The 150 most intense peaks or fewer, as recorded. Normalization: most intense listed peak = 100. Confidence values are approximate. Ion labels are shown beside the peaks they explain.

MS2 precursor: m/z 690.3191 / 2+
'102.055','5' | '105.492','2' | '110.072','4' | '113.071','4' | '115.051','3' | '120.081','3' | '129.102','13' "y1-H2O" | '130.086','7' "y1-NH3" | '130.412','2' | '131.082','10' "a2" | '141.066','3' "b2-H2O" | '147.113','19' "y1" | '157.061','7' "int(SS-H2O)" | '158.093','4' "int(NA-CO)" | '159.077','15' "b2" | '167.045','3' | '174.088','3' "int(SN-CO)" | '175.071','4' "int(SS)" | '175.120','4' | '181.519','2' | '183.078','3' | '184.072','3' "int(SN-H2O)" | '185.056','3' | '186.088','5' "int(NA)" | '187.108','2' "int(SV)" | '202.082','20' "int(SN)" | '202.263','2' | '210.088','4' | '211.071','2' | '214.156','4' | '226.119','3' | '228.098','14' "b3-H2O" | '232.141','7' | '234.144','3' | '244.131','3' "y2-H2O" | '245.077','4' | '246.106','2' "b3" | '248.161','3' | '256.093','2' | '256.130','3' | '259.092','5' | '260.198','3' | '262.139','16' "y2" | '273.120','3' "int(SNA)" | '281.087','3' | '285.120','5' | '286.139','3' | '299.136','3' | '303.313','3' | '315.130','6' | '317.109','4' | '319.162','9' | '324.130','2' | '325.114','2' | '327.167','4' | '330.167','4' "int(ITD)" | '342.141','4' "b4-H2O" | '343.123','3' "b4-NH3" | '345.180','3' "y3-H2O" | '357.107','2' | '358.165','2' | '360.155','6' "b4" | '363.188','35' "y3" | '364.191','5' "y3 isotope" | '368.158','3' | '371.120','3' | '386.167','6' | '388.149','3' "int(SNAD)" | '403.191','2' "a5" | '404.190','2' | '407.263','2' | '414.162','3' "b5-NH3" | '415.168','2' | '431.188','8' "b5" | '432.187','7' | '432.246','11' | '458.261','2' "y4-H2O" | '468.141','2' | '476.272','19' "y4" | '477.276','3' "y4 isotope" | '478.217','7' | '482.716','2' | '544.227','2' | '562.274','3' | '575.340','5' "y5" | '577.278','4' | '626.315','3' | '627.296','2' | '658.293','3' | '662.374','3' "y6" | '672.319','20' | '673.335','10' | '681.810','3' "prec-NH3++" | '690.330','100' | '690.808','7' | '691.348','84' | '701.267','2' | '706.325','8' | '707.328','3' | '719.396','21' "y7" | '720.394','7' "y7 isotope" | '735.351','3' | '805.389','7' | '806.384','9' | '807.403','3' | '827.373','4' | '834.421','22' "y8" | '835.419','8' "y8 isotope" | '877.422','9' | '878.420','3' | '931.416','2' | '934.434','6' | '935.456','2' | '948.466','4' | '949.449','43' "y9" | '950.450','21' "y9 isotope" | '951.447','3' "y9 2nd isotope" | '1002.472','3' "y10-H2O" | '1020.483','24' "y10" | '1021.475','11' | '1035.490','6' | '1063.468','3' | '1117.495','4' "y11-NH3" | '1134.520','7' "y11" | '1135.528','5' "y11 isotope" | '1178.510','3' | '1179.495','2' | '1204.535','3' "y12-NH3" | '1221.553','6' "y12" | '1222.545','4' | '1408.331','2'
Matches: {"ASSNADDGSVITDK": "near certain, 99%"}
PTMs: none; Elemental formula: C54H90N16O26; Calculated mass: 1378.6212 Da; Precursor error: +1.8 ppm; Explained intensity: 46%; Neutral mass: 1378.624 Da; Order not fixed by the main ion series: A1-S2

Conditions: The digestion used trypsin. Fragment ions were generated by HCD.